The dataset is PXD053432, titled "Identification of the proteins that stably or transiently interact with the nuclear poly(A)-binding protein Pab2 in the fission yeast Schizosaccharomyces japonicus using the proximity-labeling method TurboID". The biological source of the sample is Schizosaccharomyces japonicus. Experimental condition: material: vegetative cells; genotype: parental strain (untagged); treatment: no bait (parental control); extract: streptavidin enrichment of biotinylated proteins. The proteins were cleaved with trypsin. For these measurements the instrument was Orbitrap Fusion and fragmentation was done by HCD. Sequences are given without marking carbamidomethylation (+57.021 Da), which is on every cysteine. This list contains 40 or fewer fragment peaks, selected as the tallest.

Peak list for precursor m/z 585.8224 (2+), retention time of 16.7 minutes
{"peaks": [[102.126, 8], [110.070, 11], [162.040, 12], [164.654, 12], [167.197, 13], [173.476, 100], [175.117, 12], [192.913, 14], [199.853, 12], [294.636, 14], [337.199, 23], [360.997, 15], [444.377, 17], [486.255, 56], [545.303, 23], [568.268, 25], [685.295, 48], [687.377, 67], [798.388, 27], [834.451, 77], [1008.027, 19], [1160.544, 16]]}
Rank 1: KAHFAAPSSVR
ID confidence: 99%
Molecular formula: C52H83N17O14
Monoisotopic mass: 1169.6305 Da
Precursor error: -0.3 ppm
Share of listed intensity explained: 43%
From protein: 60S ribosomal protein L26 (rpl26, B6JWZ6)
Residues: 16-26
Order not shown by the fragments: K1-A2, P7-V10
Fragment annotation: y8+ (834.451), y7+ (687.377), y9++ (486.255), b3+ (337.199), y5+ (545.303), y1+ (175.117), H immonium (110.070)